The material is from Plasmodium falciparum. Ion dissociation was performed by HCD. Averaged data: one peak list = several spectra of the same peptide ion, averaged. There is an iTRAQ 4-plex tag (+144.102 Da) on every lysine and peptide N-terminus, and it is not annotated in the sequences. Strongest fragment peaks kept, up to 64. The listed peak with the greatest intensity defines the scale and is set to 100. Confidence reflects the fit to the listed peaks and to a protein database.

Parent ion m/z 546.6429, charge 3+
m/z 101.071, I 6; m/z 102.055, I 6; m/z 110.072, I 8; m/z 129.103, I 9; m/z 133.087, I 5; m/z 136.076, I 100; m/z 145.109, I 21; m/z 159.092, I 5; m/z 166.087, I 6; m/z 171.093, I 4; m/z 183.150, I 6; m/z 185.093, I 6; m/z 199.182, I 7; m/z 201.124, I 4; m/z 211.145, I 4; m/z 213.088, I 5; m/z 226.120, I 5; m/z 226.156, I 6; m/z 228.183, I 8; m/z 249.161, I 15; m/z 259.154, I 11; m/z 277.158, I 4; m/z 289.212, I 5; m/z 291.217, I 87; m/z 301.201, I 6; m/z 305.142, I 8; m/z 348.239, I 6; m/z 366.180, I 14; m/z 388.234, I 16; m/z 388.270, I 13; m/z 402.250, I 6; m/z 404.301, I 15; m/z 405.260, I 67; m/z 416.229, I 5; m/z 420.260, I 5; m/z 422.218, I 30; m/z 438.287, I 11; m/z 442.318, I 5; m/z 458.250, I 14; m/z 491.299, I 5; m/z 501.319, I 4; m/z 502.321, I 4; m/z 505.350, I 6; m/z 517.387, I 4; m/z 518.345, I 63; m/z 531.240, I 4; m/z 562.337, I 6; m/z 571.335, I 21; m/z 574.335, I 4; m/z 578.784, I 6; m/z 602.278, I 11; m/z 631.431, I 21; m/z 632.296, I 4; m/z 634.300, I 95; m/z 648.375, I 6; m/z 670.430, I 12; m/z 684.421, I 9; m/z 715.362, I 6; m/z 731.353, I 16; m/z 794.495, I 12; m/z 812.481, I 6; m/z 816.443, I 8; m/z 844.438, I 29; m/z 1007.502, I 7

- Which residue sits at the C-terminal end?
  Lysine (K).

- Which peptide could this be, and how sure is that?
  NYPDPLYILNK (99%)

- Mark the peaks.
  Y immonium 136.076 | cleaved tag 145.109 | internal PL-CO 183.150 | internal PD-CO 185.093 | internal PL 211.145 | internal PD 213.088 | internal LY-CO 249.161 | b1 259.154 | internal LY 277.158 | y1 291.217 | y2-NH3 388.234 | y2 405.260 | b2 422.218 | y3-NH3 501.319 | y3 518.345 | y4 631.431 | b4 634.300 | b5 731.353 | y5 794.495 | a6 816.443 | b6 844.438 | b7 1007.502